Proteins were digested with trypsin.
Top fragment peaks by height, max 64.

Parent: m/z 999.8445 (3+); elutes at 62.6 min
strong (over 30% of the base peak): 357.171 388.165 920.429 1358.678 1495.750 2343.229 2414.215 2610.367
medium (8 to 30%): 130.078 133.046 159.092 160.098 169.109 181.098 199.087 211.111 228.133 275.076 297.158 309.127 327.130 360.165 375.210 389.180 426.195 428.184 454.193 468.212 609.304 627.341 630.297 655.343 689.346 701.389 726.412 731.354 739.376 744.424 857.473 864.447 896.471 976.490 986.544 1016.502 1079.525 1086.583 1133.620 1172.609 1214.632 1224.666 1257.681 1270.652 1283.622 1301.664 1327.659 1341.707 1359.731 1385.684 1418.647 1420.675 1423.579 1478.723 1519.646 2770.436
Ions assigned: 211.111 = b2-NH3, 228.133 = b2, 275.076 = NC(cam) internal, 360.165 = a3, 388.165 = b3, 655.343 = y5-H2O, 739.376 = y13-H2O(2+), 857.473 = y7, 1016.502 = y17(2+), 1086.583 = y9, 1214.632 = y10, 1301.664 = y11, 1358.678 = y12, 1385.684 = y24(2+), 1478.723 = y13-NH3, 1495.750 = y13, 2343.229 = y20, 2414.215 = y21, 2610.367 = y23
Peptide: LNC(cam)PVAPTLFLEFHGSQQTLAEQLQR
Assignment confidence: good
Close rivals: none
Elemental formula: C133H209N37O40S
Mass error: -2.1 ppm
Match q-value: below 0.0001
Precursor neutral mass: 2996.512 Da
Order not fixed by the main ion series: L1-N2, P4-V5, P7-L9, F10-F13, Q18-T19, L20-R26